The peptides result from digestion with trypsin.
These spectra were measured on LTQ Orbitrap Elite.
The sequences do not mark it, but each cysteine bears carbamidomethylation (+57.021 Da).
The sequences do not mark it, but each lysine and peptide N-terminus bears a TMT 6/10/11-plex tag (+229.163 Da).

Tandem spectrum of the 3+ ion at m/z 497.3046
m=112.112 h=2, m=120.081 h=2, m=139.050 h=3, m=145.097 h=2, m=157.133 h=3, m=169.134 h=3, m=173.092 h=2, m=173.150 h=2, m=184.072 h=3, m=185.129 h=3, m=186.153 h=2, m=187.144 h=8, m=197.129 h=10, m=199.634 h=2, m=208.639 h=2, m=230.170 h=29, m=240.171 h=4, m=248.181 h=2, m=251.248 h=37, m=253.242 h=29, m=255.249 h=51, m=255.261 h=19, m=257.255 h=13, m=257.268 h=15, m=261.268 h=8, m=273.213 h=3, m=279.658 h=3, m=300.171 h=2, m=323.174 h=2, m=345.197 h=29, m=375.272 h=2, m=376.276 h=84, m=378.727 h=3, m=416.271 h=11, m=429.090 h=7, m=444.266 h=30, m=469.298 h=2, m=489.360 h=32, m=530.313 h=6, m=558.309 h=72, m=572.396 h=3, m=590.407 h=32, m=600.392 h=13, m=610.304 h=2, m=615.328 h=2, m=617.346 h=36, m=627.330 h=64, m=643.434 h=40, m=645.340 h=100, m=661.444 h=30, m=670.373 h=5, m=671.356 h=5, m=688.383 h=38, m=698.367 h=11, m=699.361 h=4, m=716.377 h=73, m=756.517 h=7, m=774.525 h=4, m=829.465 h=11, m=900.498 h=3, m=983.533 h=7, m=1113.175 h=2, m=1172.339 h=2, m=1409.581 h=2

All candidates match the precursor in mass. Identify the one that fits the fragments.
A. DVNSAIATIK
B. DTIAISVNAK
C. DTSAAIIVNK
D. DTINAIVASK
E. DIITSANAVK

Answer: A
A count of matched b and y ions gives 12 for A, 2 for B, 2 for C, 2 for D and 2 for E.

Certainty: near certain
Explained peaks: b4 645.340; y1 376.276; b5 716.377; b3 558.309; b4-H2O 627.330; y4-H2O 643.434; a5 688.383; a4 617.346; y3 590.407; y2 489.360; b2 444.266; y4 661.444; b1 345.197; cleaved tag 230.170; b6 829.465; b5-H2O 698.367; a2 416.271; b8-H2O 983.533; y5-H2O 756.517; a3 530.313; y5 774.525; int AI-CO 157.133; y3-H2O 572.396; int AI 185.129; b7 900.498; int AT 173.092; int AT-CO 145.097